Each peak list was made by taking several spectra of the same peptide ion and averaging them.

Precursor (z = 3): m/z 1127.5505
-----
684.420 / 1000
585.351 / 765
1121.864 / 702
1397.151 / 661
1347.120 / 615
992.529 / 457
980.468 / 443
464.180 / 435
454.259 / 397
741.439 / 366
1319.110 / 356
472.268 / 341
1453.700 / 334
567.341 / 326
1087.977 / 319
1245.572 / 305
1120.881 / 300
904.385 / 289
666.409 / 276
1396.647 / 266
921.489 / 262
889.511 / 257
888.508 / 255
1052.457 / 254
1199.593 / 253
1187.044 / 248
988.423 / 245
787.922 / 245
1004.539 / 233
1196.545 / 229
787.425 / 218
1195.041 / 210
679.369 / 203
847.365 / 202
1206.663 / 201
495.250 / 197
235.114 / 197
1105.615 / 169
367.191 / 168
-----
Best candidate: HPGGDPHVLC(cam)FVDFDNPAQATIALEALQGYK
Match confidence: 90%
Chemical formula: C152H226N40O46S
Monoisotopic mass: 3379.6296 Da
Bonds covered: 13 of 30
Fragment matches: 235.11 [b2], 367.19 [y3], 464.18 [b5], 495.25 [y4], 679.37 [y6], 787.43 [y15^2+], 787.92 [y15^2+ 13C], 847.37 [b15^2+], 904.39 [b16^2+], 921.49 [y8], 988.42 [b18^2+], 992.53 [y9], 1052.46 [b19^2+], 1087.98 [b20^2+], 1105.62 [y10], 1121.86 [parent-NH3^3+], 1195.04 [b22^2+], 1206.66 [y11]

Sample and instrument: Species: Zea mays. Acquired with CID fragmentation.